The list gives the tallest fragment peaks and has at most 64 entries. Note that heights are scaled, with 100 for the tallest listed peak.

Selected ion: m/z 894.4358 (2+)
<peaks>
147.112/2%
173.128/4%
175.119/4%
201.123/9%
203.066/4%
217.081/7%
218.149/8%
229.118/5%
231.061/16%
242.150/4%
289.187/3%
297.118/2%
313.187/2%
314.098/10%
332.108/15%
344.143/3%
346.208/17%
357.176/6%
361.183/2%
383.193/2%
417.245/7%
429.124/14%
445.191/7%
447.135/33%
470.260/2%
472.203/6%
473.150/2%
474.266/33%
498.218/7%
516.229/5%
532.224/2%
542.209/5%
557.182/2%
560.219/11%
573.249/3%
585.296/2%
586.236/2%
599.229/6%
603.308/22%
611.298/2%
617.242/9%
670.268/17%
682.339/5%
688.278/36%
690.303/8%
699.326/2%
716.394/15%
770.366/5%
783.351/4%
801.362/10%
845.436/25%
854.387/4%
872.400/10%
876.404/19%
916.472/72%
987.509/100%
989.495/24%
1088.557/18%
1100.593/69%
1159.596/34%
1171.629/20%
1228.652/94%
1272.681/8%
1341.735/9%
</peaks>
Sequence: DDTDLGALAAEIEGAGAAK [near certain]
Modified residues: none | Calculated monoisotopic mass: 1786.8585 Da | Precursor error: -0.8 ppm | Intensity explained: 81% | Cleavages seen: 17 of 18 | Protein match: Eukaryotic translation initiation factor 5B (Eif5b, Q05D44) | Location: 15-33 | Protein's organism: Mus musculus | Neutral mass: 1786.857 Da
Explained peaks: 147.112 y1 | 201.123 y2-NH3 | 203.066 a2 | 217.081 int. DT | 218.149 y2 | 229.118 int. DL | 231.061 b2 | 242.150 int. LGA | 289.187 y3 | 313.187 int. GALA | 314.098 b3-H2O | 332.108 b3 | 346.208 y4 | 357.176 int. DLGA | 417.245 y5 | 429.124 b4-H2O | 445.191 int. DTDL | 447.135 b4 | 474.266 y6 | 532.224 a5 | 542.209 b5-H2O | 560.219 b5 | 585.296 y7-H2O | 599.229 b6-H2O | 603.308 y7 | 617.242 b6 | 670.268 b7-H2O | 688.278 b7 | 716.394 y8 | 783.351 b8-H2O | 801.362 b8 | 845.436 y9 | 854.387 b9-H2O | 872.400 b9 | 916.472 y10 | 987.509 y11 | 1100.593 y12 | 1171.629 y13 | 1228.652 y14 | 1341.735 y15

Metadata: The material is from Mus musculus. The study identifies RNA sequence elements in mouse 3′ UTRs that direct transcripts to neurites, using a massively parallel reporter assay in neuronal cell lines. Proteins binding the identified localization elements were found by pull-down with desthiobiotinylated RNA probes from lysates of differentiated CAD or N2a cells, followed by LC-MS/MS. For digestion, trypsin was used. Acquisition instrument: Q Exactive HF. Peaks come from MaxQuant's processed lists, in which most multiply charged fragments are given as 1+.